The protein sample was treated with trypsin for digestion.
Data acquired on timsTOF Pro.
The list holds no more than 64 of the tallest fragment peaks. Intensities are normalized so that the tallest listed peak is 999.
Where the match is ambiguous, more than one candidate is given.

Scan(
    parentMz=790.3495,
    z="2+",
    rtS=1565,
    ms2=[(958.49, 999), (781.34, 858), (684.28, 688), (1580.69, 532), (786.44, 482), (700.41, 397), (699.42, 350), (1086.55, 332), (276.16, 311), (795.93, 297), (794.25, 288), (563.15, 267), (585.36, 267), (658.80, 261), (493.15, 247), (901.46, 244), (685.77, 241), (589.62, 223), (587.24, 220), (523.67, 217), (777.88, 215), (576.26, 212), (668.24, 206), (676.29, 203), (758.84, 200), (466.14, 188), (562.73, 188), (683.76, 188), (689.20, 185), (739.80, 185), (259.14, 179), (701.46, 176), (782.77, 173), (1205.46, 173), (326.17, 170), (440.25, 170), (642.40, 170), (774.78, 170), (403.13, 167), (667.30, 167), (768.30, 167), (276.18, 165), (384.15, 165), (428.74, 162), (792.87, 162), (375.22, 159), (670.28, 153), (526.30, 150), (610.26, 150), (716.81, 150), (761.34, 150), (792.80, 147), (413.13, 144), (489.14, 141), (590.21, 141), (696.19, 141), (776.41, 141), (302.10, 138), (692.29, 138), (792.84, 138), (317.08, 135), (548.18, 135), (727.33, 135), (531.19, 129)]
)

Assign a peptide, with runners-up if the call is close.
MDSC(cam)QGDSGGPLVTR [0.99]

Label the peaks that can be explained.
259.14 y2-NH3, 276.16 y2, 585.36 y5, 642.40 y6, 658.80 y13-NH3++, 667.30 y13++, 699.42 y7, 781.34 precursor-H2O++, 786.44 y8, 794.25 b7, 901.46 y9, 958.49 y10, 1086.55 y11, 1205.46 b12

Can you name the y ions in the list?
y2, y5, y6, y7, y8, y9, y10, y11 and y13.

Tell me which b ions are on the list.
b7 and b12.

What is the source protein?
Coagulation factor VII (A0A8C1WGE9, Cyprinus carpio), residues 416 to 430; number of other genes with the same peptide: 3.